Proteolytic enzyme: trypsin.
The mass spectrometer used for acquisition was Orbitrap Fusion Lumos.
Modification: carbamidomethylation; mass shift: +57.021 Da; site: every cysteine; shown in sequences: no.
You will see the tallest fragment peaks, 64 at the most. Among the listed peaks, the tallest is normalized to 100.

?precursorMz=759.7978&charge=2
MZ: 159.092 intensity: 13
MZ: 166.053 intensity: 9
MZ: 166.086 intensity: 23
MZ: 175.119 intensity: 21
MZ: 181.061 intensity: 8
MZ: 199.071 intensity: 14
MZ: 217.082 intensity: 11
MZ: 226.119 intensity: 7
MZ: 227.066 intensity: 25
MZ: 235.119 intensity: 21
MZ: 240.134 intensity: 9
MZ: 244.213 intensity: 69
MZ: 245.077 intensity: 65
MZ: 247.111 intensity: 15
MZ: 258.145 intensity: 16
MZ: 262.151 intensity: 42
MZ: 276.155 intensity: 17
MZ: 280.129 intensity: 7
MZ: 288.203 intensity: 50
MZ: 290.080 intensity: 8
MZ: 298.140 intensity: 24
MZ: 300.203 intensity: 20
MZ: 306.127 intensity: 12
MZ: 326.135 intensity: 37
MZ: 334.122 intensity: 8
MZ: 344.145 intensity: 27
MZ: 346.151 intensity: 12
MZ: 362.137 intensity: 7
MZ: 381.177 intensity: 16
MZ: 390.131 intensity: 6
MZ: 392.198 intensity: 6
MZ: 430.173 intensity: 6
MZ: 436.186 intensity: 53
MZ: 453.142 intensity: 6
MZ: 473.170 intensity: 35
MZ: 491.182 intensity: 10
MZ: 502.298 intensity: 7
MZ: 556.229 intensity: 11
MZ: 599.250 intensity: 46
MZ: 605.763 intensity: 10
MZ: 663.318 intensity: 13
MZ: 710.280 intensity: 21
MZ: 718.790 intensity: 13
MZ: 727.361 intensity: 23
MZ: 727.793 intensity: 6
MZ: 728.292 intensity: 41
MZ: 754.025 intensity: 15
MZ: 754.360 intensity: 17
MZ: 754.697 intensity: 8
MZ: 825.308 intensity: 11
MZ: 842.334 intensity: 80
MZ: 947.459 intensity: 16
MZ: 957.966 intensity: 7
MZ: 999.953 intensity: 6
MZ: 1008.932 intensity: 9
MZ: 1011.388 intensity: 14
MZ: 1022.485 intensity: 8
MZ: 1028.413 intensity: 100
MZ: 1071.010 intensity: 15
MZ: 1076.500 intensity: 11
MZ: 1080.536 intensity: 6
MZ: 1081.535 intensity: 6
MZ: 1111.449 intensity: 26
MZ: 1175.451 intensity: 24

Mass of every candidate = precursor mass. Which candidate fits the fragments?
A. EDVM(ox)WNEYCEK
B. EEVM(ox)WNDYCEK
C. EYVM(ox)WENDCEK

EDVM(ox)WNEYCEK, listed as A. Per candidate, the matched b and y ions number 10 for A, 3 for B and 2 for C.

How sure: 99%
Interpreted peaks:
- 159.092: immonium W
- 217.082: a2
- 227.066: b2-H2O
- 245.077: b2
- 247.111: VM(ox) internal
- 258.145: y2-H2O
- 276.155: y2
- 290.080: CE internal
- 306.127: M(ox)W-CO internal
- 326.135: b3-H2O
- 334.122: M(ox)W internal
- 344.145: b3
- 362.137: DVM(ox) internal
- 430.173: WNE internal
- 436.186: y3
- 453.142: EYC internal
- 473.170: b4-H2O
- 491.182: b4
- 599.250: y4
- 710.280: y5-H2O
- 728.292: y5
- 825.308: y6-NH3
- 842.334: y6
- 1011.388: y7-NH3
- 1028.413: y7
- 1111.449: y8-CH4SO
- 1175.451: y8